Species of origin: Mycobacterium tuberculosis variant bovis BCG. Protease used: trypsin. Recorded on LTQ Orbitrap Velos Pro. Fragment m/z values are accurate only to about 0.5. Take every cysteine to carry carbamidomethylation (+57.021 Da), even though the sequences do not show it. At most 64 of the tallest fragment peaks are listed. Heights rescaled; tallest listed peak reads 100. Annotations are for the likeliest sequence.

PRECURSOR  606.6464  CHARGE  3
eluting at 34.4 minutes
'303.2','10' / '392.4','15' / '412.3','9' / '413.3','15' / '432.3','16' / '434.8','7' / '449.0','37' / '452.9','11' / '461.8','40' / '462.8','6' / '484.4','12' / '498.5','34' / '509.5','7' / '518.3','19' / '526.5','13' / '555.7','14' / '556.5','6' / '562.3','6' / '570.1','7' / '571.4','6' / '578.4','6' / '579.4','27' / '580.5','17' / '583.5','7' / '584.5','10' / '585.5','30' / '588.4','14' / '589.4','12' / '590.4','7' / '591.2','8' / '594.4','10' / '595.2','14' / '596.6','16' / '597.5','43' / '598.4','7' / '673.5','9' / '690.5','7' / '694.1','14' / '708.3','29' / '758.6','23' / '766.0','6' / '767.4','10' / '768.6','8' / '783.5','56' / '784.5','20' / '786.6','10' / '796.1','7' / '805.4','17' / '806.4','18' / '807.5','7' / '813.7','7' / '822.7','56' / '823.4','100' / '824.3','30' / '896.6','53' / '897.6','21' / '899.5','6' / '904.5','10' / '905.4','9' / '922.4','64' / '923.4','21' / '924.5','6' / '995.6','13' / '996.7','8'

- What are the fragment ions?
  303.2	y2+
392.4	b8++
412.3	y6++
413.3	b5+
432.3	y3+
449.0	b9++
461.8	y7++
498.5	b10++
518.3	y8++
526.5	b6+
562.3	y4-NH3+
579.4	y4+ or b7-H2O+
597.5	b7+
598.4	b7+ iso1
694.1	b13++
708.3	y5+
758.6	b14++
783.5	b8+
784.5	b8+ iso1
805.4	y6-H2O+
806.4	y6-NH3+
807.5	y6-NH3+ iso1
822.7	b15++
823.4	y6+
824.3	y6+ iso1
896.6	b9+
897.6	b9+ iso1
922.4	y7+
923.4	y7+ iso1
995.6	b10+
996.7	b10+ iso1

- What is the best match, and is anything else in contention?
  KAAAALAWLVDEM(+15.99)EQR [firm, 99%]